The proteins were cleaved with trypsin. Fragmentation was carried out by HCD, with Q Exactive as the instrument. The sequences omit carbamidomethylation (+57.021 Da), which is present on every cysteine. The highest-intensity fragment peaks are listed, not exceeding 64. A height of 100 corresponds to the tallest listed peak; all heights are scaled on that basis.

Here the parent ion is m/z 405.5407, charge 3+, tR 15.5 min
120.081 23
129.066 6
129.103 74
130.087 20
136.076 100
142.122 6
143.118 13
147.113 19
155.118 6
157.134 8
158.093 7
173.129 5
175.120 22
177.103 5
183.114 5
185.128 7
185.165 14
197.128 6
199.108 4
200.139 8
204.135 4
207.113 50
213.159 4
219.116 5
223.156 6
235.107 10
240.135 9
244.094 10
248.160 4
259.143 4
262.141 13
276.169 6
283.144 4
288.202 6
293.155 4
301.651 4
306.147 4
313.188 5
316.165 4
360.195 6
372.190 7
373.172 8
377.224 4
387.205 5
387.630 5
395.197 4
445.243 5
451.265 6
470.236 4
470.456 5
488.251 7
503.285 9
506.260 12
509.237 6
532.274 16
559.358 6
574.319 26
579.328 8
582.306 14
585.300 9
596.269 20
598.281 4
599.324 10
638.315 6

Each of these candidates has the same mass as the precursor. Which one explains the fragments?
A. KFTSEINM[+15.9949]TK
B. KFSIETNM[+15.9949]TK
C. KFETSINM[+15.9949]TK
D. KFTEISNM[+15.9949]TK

D = KFTEISNM[+15.9949]TK.

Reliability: confident, 99%
Fragment assignments: 120.081 [imm(F)] | 129.103 [y1-H2O] | 130.087 [y1-NH3] | 147.113 [y1] | 248.160 [y2] | 259.143 [b2-NH3] | 276.169 [b2] | 360.195 [b3-NH3] | 377.224 [b3] | 395.197 [y3] | 488.251 [b4-H2O] | 506.260 [b4] | 509.237 [y4] | 532.274 [y5-CH4SO] | 596.269 [y5]